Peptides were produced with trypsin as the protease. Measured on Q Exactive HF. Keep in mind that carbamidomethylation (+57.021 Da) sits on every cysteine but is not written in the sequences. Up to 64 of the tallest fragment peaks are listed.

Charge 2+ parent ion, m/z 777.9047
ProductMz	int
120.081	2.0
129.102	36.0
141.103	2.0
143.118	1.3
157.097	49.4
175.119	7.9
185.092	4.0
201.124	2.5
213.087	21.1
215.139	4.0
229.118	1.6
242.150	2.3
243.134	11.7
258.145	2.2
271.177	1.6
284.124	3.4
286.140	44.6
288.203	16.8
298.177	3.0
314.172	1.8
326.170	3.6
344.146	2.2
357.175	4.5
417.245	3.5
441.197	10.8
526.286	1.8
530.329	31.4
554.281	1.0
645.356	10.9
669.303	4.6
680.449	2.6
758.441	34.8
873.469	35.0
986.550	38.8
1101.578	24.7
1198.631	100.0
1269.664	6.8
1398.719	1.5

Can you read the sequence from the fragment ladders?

The neutral mass calculated from the precursor m/z 777.9047 and charge 2+ is 1553.795 Da.

Beginning at water plus a proton (19.018), read the y ions from the C-terminus:
y1 175.119: +156.101 = R
y2 288.203: +113.084 = L/I
y3 417.245: +129.042 = E
y4 530.329: +113.084 = L/I
y5 645.356: +115.027 = D
y6 758.441: +113.085 = L/I
y7 873.469: +115.028 = D
y8 986.550: +113.081 = L/I
y9 1101.578: +115.028 = D
y10 1198.631: +97.053 = P
y11 1269.664: +71.033 = A
y12 1398.719: +129.055 = E
Final y -> MH+: 156.08 = a gap consistent with R, or G + V

b series | from N-terminus | start H+ (1.007):
b ion 157.097: +156.090 = a gap consistent with R, or G + V
b ion 286.140: +129.043 = E
b ion 357.175: +71.035 = A

Putting the steps together: <gap 156.090>EAPDLDLDLELR. This is not a full sequence. I and L are not distinguished.

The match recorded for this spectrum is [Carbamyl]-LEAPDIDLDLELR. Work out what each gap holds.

156.090: [Carbamyl]-L, 156.090 by calculation
The whole peptide comes to 1553.794 Da, against 1553.795 measured.

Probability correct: 0.85
Ion assignments:
* 129.102 = a1
* 157.097 = b1
* 175.119 = y1
* 185.092 = int PD-28
* 201.124 = int DI-28
* 213.087 = int PD
* 215.139 = int LE-28
* 229.118 = int DI
* 243.134 = int LE
* 258.145 = a2
* 271.177 = y2-17
* 284.124 = int APD
* 286.140 = b2
* 288.203 = y2
* 326.170 = int PDI
* 344.146 = int DID
* 357.175 = b3
* 417.245 = y3
* 441.197 = int PDID
* 530.329 = y4
* 554.281 = int PDIDL
* 645.356 = y5
* 758.441 = y6
* 873.469 = y7
* 986.550 = y8
* 1101.578 = y9
* 1198.631 = y10
* 1269.664 = y11
* 1398.719 = y12